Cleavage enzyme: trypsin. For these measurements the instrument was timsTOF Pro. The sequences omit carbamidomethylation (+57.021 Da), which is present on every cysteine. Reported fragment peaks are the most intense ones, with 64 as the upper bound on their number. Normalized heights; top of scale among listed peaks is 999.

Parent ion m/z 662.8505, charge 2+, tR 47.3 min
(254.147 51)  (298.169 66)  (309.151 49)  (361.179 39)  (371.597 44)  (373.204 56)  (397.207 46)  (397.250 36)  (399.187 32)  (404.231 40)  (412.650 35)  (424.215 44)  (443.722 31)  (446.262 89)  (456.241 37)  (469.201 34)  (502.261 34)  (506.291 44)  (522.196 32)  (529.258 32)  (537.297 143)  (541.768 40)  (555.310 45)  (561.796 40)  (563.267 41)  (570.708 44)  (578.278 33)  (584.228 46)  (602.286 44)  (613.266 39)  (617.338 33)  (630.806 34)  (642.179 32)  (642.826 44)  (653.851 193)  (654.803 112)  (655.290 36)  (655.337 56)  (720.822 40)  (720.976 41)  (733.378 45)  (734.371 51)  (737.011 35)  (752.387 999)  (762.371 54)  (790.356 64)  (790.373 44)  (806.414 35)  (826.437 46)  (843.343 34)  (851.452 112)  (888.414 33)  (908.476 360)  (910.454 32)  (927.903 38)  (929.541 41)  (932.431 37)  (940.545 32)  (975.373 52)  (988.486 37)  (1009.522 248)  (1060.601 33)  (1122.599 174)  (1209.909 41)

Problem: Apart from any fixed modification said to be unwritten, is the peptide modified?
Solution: Nope.

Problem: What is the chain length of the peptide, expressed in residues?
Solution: Residues: 12.

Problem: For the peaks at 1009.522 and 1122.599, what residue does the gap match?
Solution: Subtraction gives 113.077, which matches the residue mass of leucine or isoleucine (L/I) (113.084).

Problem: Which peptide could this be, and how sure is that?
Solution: TTLTGVPEEHIK, 99%

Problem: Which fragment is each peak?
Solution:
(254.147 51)[GVP internal]  (298.169 66)[b3-H2O]  (309.151 49)[?]  (361.179 39)[?]  (371.597 44)[?]  (373.204 56)[TLTG internal]  (397.207 46)[?]  (397.250 36)[y3]  (399.187 32)[?]  (404.231 40)[?]  (412.650 35)[?]  (424.215 44)[?]  (443.722 31)[?]  (446.262 89)[?]  (456.241 37)[b5-H2O]  (469.201 34)[?]  (502.261 34)[?]  (506.291 44)[?]  (522.196 32)[?]  (529.258 32)[?]  (537.297 143)[?]  (541.768 40)[?]  (555.310 45)[b6-H2O]  (561.796 40)[?]  (563.267 41)[?]  (570.708 44)[?]  (578.278 33)[?]  (584.228 46)[?]  (602.286 44)[?]  (613.266 39)[?]  (617.338 33)[?]  (630.806 34)[?]  (642.179 32)[?]  (642.826 44)[?]  (653.851 193)[parent-H2O^2]  (654.803 112)[?]  (655.290 36)[?]  (655.337 56)[y5]  (720.822 40)[?]  (720.976 41)[?]  (733.378 45)[?]  (734.371 51)[y6-H2O]  (737.011 35)[?]  (752.387 999)[y6]  (762.371 54)[?]  (790.356 64)[?]  (790.373 44)[?]  (806.414 35)[?]  (826.437 46)[?]  (843.343 34)[?]  (851.452 112)[y7]  (888.414 33)[?]  (908.476 360)[y8]  (910.454 32)[b9-H2O]  (927.903 38)[?]  (929.541 41)[?]  (932.431 37)[?]  (940.545 32)[?]  (975.373 52)[?]  (988.486 37)[?]  (1009.522 248)[y9]  (1060.601 33)[?]  (1122.599 174)[y10]  (1209.909 41)[?]

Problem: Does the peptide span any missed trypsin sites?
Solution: Missed sites: 0.